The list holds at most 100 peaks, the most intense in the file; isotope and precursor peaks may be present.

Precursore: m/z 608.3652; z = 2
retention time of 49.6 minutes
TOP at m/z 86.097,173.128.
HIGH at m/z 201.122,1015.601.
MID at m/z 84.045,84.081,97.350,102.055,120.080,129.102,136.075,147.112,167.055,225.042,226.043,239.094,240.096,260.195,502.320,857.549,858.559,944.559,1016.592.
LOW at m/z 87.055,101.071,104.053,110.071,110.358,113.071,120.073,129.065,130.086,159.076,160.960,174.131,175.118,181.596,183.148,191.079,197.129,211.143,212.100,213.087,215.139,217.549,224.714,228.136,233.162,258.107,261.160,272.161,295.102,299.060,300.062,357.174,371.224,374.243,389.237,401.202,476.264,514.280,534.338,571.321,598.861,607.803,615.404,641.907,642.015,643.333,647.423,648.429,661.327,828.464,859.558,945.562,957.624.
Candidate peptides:
- SIASEIILEIK - confident
Modifications: none | Calculated monoisotopic mass: 1214.7122 Da | Mass error: +3.0 ppm | Share of listed intensity explained: 47% | Bonds covered: 7 of 10
Labelled peaks: 84.045: imm(E-H2O), 84.081: imm(K-NH3), 86.097: imm(L/I), 102.055: imm(E), 129.102: y1-H2O, 130.086: y1-NH3, 147.112: y1, 159.076: internal AS, 173.128: a2, 174.131: a2 M+1, 201.122: b2, 260.195: y2, 272.161: b3, 371.224: y3-H2O, 389.237: y3, 401.202: internal IASE, 502.320: y4, 615.404: y5, 944.559: y8, 945.562: y8 M+1, 1015.601: y9

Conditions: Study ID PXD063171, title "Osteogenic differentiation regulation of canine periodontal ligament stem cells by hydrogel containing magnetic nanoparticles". Sampled organism(s): Canis lupus lupus. Conditions of this sample: material: periodontal ligament stem cells. Proteins were subjected to digestion with trypsin. Acquired on Q Exactive.